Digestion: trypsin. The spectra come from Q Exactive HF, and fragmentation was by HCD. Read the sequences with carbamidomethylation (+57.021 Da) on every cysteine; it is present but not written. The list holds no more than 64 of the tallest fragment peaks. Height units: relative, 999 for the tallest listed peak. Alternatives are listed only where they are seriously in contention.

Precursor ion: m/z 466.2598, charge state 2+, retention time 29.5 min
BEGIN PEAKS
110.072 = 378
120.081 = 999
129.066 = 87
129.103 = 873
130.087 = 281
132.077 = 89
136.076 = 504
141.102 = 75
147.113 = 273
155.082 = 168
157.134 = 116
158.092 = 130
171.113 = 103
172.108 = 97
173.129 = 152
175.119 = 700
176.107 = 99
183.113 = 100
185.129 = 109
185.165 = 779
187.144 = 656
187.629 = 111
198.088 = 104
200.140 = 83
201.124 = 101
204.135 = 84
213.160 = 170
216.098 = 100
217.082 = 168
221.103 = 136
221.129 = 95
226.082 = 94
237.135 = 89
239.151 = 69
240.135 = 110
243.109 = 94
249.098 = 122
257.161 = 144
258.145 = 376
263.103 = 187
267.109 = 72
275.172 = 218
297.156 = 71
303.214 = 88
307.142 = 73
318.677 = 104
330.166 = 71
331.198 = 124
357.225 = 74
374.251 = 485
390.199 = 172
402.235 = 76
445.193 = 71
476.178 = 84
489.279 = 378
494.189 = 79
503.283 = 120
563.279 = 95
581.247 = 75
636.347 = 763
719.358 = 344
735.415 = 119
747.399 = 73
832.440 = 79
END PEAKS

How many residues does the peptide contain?
A total of 8 residues.

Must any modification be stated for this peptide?
No modification to report.

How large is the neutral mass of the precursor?
Mass (neutral) 930.505 Da, computed as (m/z − 1.00728) × 2.

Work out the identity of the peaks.
y1-H2O+ 129.103, y1-NH3+ 130.087, y1+ 147.113, a2+ 185.165, b2+ 213.160, y2-H2O+ 257.161, y2-NH3+ 258.145, y2+ 275.172, int LSE 330.166, y3+ 390.199, int SELD 445.193, y4+ 503.283, y6+ 719.358, y7+ 832.440

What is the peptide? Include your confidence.
VLSELDQK, 0.99

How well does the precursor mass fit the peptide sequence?
m/z (calc) = 466.2584; error = +3.0 ppm.

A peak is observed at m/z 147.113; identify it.
Peak at m/z 147.113, assigned y1+: the last residue (K), charge 1+.